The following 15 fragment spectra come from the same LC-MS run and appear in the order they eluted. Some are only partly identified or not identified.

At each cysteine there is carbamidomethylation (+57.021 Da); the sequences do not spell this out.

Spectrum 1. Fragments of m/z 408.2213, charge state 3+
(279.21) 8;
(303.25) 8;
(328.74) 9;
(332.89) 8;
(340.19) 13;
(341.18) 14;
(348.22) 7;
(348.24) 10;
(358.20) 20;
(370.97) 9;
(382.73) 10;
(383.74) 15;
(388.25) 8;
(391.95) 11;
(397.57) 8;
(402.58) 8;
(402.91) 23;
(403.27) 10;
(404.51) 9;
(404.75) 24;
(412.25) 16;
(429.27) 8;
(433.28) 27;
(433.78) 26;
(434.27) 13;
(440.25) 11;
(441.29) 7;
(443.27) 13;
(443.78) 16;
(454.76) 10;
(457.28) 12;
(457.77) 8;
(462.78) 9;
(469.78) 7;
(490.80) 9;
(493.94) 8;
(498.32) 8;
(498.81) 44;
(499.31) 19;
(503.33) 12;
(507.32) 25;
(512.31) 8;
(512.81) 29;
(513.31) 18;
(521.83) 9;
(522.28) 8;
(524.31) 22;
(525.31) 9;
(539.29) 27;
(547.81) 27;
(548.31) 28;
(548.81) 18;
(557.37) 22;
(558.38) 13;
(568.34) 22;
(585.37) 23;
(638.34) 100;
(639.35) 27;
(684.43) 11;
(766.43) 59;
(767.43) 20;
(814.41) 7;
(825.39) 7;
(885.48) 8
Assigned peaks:
m/z 638.34: y(5)
m/z 766.43: y(6)
m/z 547.81: y(9)²⁺
m/z 639.35: y(5) isotope
m/z 433.28: y(7)²⁺
m/z 507.32: y(4)-NH3
m/z 585.37: b(5)
m/z 524.31: y(4)
m/z 358.20: b(3)
m/z 767.43: y(6) isotope
m/z 383.74: y(6)²⁺
m/z 341.18: b(3)-NH3 or b(6)-H2O²⁺
m/z 340.19: b(3)-H2O
m/z 457.28: b(4)
m/z 440.25: b(4)-NH3
m/z 490.80: y(8)²⁺
m/z 525.31: y(4) isotope
m/z 429.27: a(4)
m/z 512.31: b(9)-H2O²⁺
Sequence: KNDVKNRSVY
Assignment confidence: 0.98
Chemical formula: C52H87N17O17
Explained intensity: 42%
Bond coverage: 6 of 9
Protein match: Lupus La protein (SSB, P05455)
Species: Homo sapiens
Stretches of unproven order: R7-Y10

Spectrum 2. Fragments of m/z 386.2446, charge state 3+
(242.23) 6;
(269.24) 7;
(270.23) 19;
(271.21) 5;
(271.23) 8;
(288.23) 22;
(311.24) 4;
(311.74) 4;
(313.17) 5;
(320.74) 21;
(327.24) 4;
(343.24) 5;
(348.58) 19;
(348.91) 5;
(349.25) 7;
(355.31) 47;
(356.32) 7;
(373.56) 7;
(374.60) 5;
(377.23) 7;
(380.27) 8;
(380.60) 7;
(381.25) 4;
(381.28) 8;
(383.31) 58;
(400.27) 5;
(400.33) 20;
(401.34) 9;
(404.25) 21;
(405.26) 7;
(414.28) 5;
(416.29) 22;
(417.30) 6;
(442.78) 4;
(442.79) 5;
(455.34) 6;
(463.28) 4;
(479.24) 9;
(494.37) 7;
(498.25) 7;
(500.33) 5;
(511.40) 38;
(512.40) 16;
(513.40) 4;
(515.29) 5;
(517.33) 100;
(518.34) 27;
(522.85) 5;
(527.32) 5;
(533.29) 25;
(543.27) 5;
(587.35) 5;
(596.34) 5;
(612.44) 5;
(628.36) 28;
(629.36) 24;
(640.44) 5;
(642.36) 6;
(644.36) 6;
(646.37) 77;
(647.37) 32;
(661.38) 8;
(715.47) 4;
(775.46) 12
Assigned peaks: nothing assigned
Sequence: no reliable match

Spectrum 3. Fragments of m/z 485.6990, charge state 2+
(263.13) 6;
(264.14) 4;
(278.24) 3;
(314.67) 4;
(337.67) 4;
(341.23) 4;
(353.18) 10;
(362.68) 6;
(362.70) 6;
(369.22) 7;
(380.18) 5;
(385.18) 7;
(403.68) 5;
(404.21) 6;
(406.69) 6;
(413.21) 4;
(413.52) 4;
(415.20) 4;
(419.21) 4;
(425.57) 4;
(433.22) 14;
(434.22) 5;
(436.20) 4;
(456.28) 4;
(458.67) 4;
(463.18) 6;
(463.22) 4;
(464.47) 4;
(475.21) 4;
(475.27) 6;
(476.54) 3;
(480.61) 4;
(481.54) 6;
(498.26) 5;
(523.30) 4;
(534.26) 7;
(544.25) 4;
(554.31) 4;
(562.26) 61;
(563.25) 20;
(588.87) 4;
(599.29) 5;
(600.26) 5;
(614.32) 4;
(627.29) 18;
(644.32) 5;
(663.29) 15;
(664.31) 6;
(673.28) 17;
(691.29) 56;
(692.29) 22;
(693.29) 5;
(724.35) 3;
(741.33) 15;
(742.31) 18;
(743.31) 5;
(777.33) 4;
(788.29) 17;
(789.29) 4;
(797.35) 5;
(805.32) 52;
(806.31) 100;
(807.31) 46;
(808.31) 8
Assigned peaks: nothing assigned
Sequence: not identified

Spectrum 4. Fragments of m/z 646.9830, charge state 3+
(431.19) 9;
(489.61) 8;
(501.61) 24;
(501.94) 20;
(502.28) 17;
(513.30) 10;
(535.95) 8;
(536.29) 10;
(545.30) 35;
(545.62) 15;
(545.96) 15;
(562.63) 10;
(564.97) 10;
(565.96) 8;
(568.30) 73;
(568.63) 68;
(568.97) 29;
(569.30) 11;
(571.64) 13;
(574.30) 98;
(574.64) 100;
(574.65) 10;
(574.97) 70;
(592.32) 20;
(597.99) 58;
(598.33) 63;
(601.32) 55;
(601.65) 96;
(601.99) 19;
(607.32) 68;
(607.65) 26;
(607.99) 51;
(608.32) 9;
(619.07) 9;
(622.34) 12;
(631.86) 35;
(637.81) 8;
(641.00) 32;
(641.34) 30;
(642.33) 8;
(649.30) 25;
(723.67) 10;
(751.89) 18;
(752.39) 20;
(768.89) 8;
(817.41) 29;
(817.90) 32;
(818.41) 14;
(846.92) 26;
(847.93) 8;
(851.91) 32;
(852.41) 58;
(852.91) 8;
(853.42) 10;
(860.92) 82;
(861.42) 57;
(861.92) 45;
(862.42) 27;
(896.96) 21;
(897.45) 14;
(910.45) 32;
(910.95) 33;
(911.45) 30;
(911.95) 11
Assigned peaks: nothing assigned
Sequence: none found

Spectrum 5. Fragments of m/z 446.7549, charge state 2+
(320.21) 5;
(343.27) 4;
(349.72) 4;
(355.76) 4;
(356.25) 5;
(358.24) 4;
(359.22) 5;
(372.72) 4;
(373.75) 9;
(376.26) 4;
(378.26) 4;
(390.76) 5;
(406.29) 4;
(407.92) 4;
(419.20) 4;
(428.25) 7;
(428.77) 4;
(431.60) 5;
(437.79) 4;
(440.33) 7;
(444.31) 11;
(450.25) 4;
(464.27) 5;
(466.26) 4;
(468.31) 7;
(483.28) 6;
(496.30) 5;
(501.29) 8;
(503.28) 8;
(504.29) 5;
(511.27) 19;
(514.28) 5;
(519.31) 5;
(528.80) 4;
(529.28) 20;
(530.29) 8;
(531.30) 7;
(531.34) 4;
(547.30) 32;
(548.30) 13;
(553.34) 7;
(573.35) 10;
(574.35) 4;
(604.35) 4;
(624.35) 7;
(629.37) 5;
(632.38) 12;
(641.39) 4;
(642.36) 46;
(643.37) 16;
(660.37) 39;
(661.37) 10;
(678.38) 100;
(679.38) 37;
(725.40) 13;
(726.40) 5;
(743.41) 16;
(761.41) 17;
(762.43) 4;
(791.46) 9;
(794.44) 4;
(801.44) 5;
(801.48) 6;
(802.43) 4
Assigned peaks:
m/z 678.38: y(6)
m/z 642.36: b(6)-H2O
m/z 660.37: b(6)
m/z 679.38: y(6) isotope
m/z 761.41: b(7)
m/z 743.41: b(7)-H2O
m/z 632.38: a(6)
m/z 444.31: b(4)
m/z 573.35: b(5)
m/z 791.46: y(7)
m/z 320.21: y(3)
m/z 343.27: b(3)
m/z 762.43: b(7) isotope
m/z 574.35: b(5) isotope
Sequence: TIKTESTL
Assignment confidence: 0.90
Chemical formula: C38H69N9O15
Explained intensity: 47%
Bond coverage: 7 of 7
Stretches of unproven order: none

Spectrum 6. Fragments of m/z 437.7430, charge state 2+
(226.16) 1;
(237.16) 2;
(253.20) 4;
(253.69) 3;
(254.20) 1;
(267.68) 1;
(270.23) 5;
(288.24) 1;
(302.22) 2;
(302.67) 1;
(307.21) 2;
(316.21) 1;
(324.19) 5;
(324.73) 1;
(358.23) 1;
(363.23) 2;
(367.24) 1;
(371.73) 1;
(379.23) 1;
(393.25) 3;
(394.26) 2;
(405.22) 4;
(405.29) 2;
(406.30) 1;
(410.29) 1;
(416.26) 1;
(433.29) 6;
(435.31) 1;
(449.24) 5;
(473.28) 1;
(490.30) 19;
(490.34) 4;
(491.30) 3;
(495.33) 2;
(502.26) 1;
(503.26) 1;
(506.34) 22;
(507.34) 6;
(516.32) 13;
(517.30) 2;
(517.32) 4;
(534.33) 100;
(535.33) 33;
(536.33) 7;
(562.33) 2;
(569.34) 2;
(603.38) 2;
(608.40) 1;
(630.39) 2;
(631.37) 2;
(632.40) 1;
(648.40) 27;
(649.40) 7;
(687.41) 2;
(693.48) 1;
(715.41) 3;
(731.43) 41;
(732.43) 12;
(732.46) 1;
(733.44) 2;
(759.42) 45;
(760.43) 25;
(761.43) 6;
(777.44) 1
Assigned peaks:
m/z 534.33: b(4)
m/z 759.42: b(6)
m/z 731.43: a(6)
m/z 535.33: b(4) isotope
m/z 760.43: b(6) isotope
m/z 506.34: a(4)
m/z 516.32: b(4)-H2O
m/z 433.29: b(3)
m/z 270.23: b(2)
m/z 324.19: y(3)-NH3
m/z 253.20: b(2)-NH3
m/z 405.22: a(3)
m/z 631.37: b(5)
Sequence: LRYTPQP
Assignment confidence: 0.95
Chemical formula: C40H63N11O11
Explained intensity: 65%
Bond coverage: 5 of 6
Protein match: Peroxiredoxin-6 (PRDX6, P30041)
Species: Homo sapiens
Stretches of unproven order: L1-R2

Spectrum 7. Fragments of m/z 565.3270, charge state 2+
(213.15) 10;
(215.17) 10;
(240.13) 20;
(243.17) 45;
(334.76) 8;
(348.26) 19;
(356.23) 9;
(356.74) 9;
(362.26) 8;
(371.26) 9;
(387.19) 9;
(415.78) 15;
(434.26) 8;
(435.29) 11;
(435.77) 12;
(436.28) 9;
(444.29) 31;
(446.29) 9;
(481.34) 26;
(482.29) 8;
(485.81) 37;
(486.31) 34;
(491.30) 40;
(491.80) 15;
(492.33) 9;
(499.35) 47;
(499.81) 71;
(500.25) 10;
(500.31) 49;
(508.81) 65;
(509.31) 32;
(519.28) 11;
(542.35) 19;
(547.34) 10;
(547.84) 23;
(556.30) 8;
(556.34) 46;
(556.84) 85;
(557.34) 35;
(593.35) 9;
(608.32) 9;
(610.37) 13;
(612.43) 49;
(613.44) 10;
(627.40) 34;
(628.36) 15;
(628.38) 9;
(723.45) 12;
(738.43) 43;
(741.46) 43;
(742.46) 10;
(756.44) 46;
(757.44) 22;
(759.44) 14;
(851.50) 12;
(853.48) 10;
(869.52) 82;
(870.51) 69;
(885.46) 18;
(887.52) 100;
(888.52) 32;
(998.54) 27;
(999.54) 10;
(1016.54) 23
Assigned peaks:
m/z 887.52: y(7)
m/z 869.52: b(7)
m/z 499.81: b(8)²⁺ or y(8)-H2O²⁺
m/z 508.81: y(8)²⁺
m/z 612.43: b(5)
m/z 499.35: b(4)
m/z 556.34: precursor-H2O²⁺
m/z 243.17: b(2)
m/z 741.46: b(6)
m/z 888.52: y(7) isotope
m/z 444.29: y(7)²⁺
m/z 998.54: b(8)
m/z 481.34: b(4)-H2O
m/z 1016.54: y(8)
m/z 759.44: y(6)
m/z 851.50: b(7)-H2O
m/z 723.45: b(6)-H2O
m/z 435.29: b(7)²⁺ or y(7)-H2O²⁺
m/z 215.17: a(2)
m/z 613.44: b(5) isotope
m/z 371.26: b(3)
m/z 362.26: b(6)-H2O²⁺
Sequence: LEKKIEQEL
Assignment confidence: 0.98
Chemical formula: C50H88N12O17
Explained intensity: 47%
Bond coverage: 8 of 8
Protein match: Charged multivesicular body protein 4b (CHMP4B, Q9H444)
Species: Homo sapiens
Stretches of unproven order: none

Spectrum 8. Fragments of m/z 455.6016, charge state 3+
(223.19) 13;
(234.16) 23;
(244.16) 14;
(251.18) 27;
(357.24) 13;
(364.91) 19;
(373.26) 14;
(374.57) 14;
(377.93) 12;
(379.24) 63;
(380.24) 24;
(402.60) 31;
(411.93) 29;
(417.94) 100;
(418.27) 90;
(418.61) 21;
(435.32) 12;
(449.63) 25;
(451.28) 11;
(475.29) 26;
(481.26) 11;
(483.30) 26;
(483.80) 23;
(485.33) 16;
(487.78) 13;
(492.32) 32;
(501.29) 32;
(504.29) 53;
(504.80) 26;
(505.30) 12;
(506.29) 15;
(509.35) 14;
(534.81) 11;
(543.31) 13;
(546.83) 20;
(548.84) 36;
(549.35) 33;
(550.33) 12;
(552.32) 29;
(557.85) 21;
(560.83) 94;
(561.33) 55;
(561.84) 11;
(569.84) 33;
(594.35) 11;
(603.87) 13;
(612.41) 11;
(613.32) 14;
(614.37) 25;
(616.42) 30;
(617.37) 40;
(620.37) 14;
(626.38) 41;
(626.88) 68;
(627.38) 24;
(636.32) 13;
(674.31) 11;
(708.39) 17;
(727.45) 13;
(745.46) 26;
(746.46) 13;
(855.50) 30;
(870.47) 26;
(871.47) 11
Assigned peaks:
m/z 417.94: y(10)³⁺
m/z 560.83: b(9)²⁺
m/z 379.24: b(3)
m/z 626.38: y(10)²⁺
m/z 617.37: b(10)²⁺
m/z 492.32: b(4)
m/z 616.42: y(5)
m/z 251.18: b(2)
m/z 745.46: y(6)
m/z 475.29: b(4)-NH3
m/z 449.63: precursor-H2O³⁺
m/z 557.85: y(9)²⁺
m/z 620.37: b(5)
m/z 373.26: y(3)
m/z 746.46: y(6) isotope
m/z 223.19: a(2)
Sequence: IHQLQEKDKLL
Assignment confidence: 0.99
Chemical formula: C61H105N17O18
Explained intensity: 35%
Bond coverage: 9 of 10
Protein match: Kinectin (KTN1, Q86UP2)
Species: Homo sapiens
Stretches of unproven order: K7-D8

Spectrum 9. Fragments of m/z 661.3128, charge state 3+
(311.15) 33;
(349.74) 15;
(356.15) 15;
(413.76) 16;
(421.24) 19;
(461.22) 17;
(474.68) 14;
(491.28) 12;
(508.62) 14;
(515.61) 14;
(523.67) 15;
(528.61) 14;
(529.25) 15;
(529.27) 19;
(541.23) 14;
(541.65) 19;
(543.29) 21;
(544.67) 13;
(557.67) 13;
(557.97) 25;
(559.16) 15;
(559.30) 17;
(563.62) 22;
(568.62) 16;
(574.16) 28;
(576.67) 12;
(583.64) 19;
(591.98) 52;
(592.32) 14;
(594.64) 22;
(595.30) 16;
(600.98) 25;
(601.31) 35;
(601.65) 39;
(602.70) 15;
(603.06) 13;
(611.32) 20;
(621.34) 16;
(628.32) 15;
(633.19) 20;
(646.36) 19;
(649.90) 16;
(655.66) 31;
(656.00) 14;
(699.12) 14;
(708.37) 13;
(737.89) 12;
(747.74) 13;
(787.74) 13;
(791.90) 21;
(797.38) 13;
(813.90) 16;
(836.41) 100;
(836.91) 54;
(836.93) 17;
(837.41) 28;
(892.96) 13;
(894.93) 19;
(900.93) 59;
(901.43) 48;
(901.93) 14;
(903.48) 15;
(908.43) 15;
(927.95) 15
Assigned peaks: nothing assigned
Sequence: unknown

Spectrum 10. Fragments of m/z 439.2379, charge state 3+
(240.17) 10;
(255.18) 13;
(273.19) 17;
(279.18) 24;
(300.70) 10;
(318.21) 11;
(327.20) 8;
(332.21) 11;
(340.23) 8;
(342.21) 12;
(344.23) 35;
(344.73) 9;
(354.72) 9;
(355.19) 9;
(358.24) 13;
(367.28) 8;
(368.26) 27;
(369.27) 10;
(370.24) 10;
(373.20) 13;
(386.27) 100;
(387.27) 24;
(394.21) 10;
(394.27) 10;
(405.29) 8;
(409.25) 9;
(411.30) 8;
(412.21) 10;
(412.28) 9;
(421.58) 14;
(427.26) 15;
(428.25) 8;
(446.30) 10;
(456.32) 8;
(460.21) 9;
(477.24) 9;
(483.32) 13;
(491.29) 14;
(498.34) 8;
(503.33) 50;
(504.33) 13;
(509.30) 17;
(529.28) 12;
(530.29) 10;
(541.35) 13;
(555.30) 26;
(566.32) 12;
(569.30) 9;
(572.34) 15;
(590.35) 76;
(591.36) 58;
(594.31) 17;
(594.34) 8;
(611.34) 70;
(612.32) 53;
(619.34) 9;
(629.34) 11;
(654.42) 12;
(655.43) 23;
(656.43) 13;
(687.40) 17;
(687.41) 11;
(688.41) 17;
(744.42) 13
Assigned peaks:
m/z 590.35: y(5)
m/z 503.33: y(4)
m/z 344.23: y(6)²⁺
m/z 687.40: y(6)
m/z 594.31: y(11)²⁺
m/z 572.34: b(5)
m/z 744.42: y(7)
m/z 358.24: b(3)
m/z 504.33: y(4) isotope
m/z 629.34: b(6)
m/z 318.21: y(2)
m/z 446.30: y(3)
Sequence: QKTVDGPSGKLW
Assignment confidence: 0.90
Chemical formula: C59H94N16O18
Explained intensity: 24%
Bond coverage: 8 of 11
Stretches of unproven order: K2-T3, V4-D5, L11-W12

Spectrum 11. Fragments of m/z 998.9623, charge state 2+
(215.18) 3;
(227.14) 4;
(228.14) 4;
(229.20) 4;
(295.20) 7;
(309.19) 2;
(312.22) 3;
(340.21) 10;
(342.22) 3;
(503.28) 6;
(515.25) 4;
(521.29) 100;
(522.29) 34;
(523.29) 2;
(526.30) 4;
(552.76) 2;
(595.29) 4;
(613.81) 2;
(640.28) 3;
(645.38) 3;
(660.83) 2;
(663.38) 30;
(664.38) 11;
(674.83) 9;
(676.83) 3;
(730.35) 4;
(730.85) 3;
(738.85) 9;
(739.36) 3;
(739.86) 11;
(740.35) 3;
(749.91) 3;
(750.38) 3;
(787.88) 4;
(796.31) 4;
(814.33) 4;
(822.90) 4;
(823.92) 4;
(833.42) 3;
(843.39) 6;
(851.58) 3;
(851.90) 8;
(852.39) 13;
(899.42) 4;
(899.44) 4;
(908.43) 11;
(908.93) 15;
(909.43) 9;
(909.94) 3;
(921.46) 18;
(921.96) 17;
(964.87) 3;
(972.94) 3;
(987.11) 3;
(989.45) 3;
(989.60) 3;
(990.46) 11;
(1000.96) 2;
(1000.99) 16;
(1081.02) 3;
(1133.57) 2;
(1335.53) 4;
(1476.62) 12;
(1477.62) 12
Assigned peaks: nothing assigned
Sequence: unassigned

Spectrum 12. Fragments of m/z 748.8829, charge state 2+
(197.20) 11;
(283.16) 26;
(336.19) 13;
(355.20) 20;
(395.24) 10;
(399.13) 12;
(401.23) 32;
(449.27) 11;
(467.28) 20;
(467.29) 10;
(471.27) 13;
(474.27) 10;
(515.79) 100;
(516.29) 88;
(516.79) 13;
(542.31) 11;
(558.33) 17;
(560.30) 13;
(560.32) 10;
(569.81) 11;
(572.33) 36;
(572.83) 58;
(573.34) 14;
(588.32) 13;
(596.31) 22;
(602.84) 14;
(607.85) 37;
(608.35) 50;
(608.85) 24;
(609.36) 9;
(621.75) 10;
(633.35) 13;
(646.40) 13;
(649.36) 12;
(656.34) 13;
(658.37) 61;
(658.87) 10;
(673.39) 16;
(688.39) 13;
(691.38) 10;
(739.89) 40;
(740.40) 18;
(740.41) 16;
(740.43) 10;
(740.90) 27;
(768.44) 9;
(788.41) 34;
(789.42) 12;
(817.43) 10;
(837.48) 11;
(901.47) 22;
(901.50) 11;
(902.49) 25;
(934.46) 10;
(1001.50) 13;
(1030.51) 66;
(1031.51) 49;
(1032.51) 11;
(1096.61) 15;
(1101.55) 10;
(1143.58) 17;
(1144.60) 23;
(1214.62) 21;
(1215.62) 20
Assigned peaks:
m/z 515.79: b(9)²⁺
m/z 1030.51: b(9)
m/z 658.37: b(12)²⁺
m/z 1031.51: b(9) isotope
m/z 739.89: precursor-H2O²⁺
m/z 607.85: b(11)²⁺
m/z 572.33: b(10)²⁺
m/z 788.41: b(7)
m/z 283.16: y(2)
m/z 901.47: b(8)
m/z 596.31: y(5)
m/z 1214.62: b(11)
m/z 467.28: y(4)
m/z 1143.58: b(10)
m/z 673.39: b(6)
m/z 471.27: b(4)-H2O
m/z 656.34: b(6)-NH3
m/z 336.19: y(3)-H2O
m/z 560.30: b(5)
m/z 789.42: b(7) isotope
m/z 542.31: b(5)-H2O
m/z 449.27: y(4)-H2O
m/z 691.38: y(6)-H2O
Sequence: NVKM[Oxidation]ALDIEIATY
Assignment confidence: 0.99
Chemical formula: C66H109N15O22S
Explained intensity: 47%
Bond coverage: 8 of 12
Stretches of unproven order: N1-A5

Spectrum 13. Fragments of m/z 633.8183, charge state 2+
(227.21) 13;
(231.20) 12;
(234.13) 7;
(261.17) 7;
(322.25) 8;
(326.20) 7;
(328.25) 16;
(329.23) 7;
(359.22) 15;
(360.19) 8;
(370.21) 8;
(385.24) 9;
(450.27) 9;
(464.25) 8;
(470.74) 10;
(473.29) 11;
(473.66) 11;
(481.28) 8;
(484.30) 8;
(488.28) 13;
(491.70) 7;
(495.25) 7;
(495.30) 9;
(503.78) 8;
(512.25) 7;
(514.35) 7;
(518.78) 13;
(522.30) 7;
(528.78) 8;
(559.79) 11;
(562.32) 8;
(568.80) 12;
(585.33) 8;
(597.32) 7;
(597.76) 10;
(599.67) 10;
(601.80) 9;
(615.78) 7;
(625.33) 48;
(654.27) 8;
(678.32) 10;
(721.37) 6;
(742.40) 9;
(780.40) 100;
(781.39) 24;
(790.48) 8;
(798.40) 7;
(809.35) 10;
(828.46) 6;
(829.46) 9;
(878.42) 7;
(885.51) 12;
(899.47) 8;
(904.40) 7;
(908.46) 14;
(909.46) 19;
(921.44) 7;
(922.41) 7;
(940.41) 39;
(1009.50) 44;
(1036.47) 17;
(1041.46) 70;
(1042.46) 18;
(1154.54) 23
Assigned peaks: nothing assigned
Sequence: unidentified

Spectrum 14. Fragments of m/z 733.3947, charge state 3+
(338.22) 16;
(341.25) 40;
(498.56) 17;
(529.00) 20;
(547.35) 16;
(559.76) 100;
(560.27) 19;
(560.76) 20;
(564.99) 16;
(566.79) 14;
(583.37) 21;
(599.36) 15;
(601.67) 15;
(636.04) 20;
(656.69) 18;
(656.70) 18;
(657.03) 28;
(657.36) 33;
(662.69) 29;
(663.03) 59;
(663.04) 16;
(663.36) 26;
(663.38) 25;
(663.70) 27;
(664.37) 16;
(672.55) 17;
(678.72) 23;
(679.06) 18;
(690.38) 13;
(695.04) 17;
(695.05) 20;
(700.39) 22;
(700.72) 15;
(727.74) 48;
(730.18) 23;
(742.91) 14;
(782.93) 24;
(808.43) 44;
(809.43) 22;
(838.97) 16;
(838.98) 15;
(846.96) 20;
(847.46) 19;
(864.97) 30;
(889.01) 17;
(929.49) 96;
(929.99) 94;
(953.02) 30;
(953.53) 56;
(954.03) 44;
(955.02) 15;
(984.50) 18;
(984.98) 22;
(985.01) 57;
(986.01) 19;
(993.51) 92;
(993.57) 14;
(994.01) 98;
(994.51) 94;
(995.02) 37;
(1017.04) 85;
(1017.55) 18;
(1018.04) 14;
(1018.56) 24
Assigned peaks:
m/z 559.76: b(15)³⁺
m/z 994.01: y(17)²⁺
m/z 929.49: y(16)²⁺
m/z 1017.04: b(18)²⁺
m/z 663.03: y(17)³⁺
m/z 727.74: precursor-H2O³⁺
m/z 808.43: y(14)²⁺
m/z 341.25: b(3)
m/z 864.97: y(15)²⁺
m/z 953.02: b(17)²⁺
m/z 583.37: b(5) or b(11)²⁺
m/z 838.97: b(15)²⁺
Sequence: VLQELDNPGAKRILELDQF
Assignment confidence: 0.90
Chemical formula: C98H160N26O31
Explained intensity: 33%
Bond coverage: 7 of 18
Protein match: X-ray repair cross-complementing protein 6 (XRCC6, P12956)
Species: Homo sapiens
Stretches of unproven order: V1-L2, D6-E15, L16-D17

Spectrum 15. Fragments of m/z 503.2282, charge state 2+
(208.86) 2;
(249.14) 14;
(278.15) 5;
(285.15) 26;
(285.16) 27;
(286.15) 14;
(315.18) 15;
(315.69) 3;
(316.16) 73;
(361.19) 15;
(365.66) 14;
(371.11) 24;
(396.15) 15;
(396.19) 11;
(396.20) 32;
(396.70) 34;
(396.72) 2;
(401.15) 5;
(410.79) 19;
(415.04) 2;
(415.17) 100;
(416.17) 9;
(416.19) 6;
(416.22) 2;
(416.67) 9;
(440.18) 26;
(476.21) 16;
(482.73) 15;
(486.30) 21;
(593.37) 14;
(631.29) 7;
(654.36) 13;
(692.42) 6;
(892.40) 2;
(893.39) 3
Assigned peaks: nothing assigned
Sequence: none found

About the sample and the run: Material from Homo sapiens was analysed. Recorded for this sample: material: neural retina; clinical group: healthy (no visual impairment). The digest was prepared with chymotrypsin. Acquisition was done on timsTOF Pro 2. Fragments were measured at unit resolution, so match them within 0.5 m/z.